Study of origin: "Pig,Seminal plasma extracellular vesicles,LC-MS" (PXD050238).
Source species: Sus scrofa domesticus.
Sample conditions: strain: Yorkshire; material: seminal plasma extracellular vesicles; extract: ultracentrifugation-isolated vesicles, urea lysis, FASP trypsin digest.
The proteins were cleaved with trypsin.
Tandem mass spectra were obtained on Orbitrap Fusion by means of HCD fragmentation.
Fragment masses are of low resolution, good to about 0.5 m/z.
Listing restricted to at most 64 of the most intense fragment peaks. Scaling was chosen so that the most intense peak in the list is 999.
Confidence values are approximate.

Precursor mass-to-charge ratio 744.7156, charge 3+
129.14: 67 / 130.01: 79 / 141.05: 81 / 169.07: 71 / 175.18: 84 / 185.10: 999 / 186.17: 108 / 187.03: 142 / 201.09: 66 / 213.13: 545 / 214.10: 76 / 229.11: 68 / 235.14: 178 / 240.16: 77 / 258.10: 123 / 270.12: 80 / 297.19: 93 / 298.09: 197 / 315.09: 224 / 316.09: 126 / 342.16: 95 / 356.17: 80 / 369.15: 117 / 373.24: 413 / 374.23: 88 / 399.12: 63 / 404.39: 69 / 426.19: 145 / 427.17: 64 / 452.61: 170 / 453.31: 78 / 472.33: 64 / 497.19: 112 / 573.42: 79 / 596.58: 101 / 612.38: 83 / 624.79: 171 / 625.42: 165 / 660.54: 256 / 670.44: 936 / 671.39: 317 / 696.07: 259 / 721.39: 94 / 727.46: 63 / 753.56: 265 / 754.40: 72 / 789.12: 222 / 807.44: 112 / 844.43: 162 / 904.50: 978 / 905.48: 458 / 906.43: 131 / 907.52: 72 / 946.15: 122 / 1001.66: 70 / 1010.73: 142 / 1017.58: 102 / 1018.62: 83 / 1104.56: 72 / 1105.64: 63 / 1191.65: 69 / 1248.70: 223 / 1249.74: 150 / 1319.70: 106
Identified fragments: y1 = 175.18; a2 = 185.10; b2 = 213.13; y2-H2O = 258.10; b3 = 342.16; y3-NH3 = 356.17; y3 = 373.24; y3 isotope = 374.23; b4 = 399.12; y7++ = 404.39; y4 = 472.33; y5 = 573.42; y11++ = 596.58; y18+++ = 612.38; y12++ = 624.79; y13++ = 660.54; y6 = 670.44; y6 isotope = 671.39; y14++ = 696.07; b7 = 727.46; y15++ = 753.56; y16++ = 789.12; y7 = 807.44; y17-NH3++ or y17-H2O++ = 844.43; y8 = 904.50; y8 isotope = 905.48; y19++ = 946.15; y20-H2O++ = 1001.66; y20++ = 1010.73; y9 = 1017.58; y9 isotope = 1018.62; y10 = 1104.56; y10 isotope = 1105.64; y11 = 1191.65; y12 = 1248.70; y12 isotope = 1249.74; y13 = 1319.70
Peptide candidates:
#1 LVEGEQADAAGSSLPHPTVPTR: confident
Modified residues: none | Molecular formula: C95H154N28O34 | Calculated monoisotopic mass: 2231.1182 Da | Explained intensity: 74% | Cleavages seen: 18 of 21 | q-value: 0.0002